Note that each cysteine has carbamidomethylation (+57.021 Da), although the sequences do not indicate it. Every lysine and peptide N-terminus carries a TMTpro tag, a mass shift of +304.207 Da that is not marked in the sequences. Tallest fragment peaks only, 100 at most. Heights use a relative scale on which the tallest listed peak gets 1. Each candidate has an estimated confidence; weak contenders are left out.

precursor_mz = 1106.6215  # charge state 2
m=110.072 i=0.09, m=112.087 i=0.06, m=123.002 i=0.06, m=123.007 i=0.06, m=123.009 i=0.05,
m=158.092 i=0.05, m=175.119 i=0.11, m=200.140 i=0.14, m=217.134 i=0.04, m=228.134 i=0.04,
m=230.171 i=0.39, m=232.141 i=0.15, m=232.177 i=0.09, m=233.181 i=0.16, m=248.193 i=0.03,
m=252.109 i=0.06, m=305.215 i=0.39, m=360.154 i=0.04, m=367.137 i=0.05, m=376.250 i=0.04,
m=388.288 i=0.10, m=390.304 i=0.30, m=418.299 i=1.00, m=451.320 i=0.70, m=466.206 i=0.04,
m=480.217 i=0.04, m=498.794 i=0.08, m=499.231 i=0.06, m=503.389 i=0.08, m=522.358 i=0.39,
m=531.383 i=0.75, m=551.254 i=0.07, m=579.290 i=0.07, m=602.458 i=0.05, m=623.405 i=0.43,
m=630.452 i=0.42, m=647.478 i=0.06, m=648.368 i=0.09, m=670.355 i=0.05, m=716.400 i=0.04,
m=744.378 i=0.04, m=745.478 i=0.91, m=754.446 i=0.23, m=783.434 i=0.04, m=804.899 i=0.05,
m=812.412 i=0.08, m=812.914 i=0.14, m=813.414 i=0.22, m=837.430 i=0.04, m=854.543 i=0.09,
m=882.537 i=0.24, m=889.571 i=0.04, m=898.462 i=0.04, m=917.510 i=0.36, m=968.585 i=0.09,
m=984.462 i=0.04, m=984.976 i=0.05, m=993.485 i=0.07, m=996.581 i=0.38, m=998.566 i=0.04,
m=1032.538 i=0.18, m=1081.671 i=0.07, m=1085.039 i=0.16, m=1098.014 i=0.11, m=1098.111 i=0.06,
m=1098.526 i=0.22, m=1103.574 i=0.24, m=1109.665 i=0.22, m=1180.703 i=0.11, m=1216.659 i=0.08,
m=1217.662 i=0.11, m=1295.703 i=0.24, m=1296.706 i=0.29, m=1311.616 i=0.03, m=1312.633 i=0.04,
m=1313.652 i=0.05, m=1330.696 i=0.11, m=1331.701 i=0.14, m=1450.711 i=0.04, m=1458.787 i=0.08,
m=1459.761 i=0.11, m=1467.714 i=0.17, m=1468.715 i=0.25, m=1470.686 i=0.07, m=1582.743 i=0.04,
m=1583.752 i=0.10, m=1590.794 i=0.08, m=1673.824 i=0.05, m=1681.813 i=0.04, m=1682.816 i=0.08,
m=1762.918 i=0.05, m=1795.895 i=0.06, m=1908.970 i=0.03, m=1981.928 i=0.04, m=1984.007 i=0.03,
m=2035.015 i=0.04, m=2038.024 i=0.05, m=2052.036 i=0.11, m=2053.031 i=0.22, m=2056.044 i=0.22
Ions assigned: 451.32 -> y1 +K | 522.36 -> y2 +A | 623.41 -> y3 +T | 754.45 -> y4 +M | 917.51 -> y5 +Y | 1032.54 -> y6 +D | 1103.57 -> y7 +A | 1216.66 -> y8 +I | 1330.70 -> y9 +N | 418.30 -> b1 +L | 531.38 -> b2 +I | 630.45 -> b3 +V | 745.48 -> b4 +D | 882.54 -> b5 +H | 996.58 -> b6 +N | 1109.67 -> b7 +I | 1180.70 -> b8 +A | 648.37 -> b9^2 +D | 1458.79 -> b10 +Y | 837.43 -> b12-17^2 | 390.30 -> a1 | 503.39 -> a2 | 602.46 -> a3 | 854.54 -> a5 | 968.59 -> a6 | 1081.67 -> a7 | 1098.11 -> precursor-17^2 | 200.14 -> internal NI-28 | 228.13 -> internal NI | 252.11 -> internal HN | 367.14 -> internal DHN | 466.21 -> internal VDHN | 480.22 -> internal DHNI | 110.07 -> H immonium | 305.22 -> tag ion | 1217.66 -> y8 isotope | 1331.70 -> y9 isotope
Rank 1: LIVDHNIADYMTAK
Confidence: 99%
Could also be: none close
PTMs: only the fixed ones; Formula: C87[13C]14H164N20[15N]4O28S; Calculated mass: 2211.2219 Da; Precursor error: +3.0 ppm; Matched intensity: 60%; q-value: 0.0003; Taxon: Homo sapiens; Observed mass: 2211.228 Da; Order not shown by the fragments: none

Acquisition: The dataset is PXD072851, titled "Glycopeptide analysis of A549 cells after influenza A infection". Sample conditions: organism: Homo sapiens; influenza A virus; strain: A549; material: cells; fraction: F13. Protein cleavage by trypsin. Tandem mass spectra were obtained by HCD.